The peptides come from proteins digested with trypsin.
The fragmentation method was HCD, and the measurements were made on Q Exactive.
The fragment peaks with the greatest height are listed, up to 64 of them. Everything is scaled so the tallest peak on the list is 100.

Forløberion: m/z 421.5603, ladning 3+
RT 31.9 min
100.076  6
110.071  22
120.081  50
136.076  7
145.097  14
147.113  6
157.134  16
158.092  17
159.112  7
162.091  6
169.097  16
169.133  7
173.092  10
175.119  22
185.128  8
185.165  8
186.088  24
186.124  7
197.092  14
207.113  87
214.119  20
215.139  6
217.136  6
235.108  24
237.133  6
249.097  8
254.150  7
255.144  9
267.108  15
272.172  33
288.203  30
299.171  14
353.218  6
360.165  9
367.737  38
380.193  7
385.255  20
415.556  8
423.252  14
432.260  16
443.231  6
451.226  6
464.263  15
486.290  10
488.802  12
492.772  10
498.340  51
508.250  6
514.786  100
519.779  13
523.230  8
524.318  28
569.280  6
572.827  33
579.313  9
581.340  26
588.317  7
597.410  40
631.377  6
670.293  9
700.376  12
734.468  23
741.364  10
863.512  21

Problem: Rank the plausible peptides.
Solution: SFTARPWEIR (confident)

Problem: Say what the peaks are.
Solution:
120.08  Imm-F
158.09  y1-NH3
175.12  y1
207.11  a2
235.11  b2
288.20  y2
415.56  prec-H2O+++
464.26  y7++
514.79  y8++
569.28  int RPWE
579.31  y9-H2O++
588.32  y9++
700.38  y5

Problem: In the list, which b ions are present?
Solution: b2.

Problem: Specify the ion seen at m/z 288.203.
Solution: m/z: 288.203 | Ion: y2 | Description: the last 2 residues (IR), charge 1+

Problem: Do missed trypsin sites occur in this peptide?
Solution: There are none.

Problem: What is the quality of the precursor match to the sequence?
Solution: The error is +1.8 ppm, given a calculated m/z of 421.5595.